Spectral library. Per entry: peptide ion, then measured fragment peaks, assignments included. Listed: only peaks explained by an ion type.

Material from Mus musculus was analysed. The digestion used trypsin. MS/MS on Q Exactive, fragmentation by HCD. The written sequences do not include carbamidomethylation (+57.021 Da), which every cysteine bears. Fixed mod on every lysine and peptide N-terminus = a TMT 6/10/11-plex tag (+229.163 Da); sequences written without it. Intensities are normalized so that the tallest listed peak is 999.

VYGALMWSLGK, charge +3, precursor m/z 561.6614
(104.053, 246) = immonium M
(136.075, 53) = immonium Y
(159.091, 999) = immonium W
(173.128, 101) = internal SL-CO
(201.123, 19) = internal SL
(230.170, 321) = cleaved tag
(246.123, 18) = internal WS-CO
(256.108, 20) = internal WS-H2O
(274.118, 21) = internal WS
(290.131, 29) = internal MW-CO
(301.243, 75) = a1
(318.126, 17) = internal MW
(329.238, 170) = b1
(376.275, 186) = y1
(433.296, 899) = y2
(464.306, 12) = a2
(492.301, 77) = b2
(546.380, 273) = y3
(549.322, 177) = b3
(592.364, 123) = a4
(615.401, 21) = y4-H2O
(620.359, 633) = b4
(633.411, 320) = y4
(705.448, 97) = a5
(733.443, 642) = b5
(819.491, 69) = y5
(836.488, 36) = a6
(864.483, 248) = b6
(1119.584, 35) = b8-H2O
Confidence in the match: secure, 99%

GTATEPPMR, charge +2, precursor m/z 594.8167
(102.055, 162) = immonium E
(175.119, 753) = y1
(230.170, 747) = cleaved tag
(386.185, 176) = y3-NH3
(459.273, 342) = b3
(483.239, 429) = y4-NH3
(500.265, 999) = y4
(560.323, 180) = b4
(661.368, 233) = a5
(689.368, 754) = b5
Confidence in the match: probable, 95%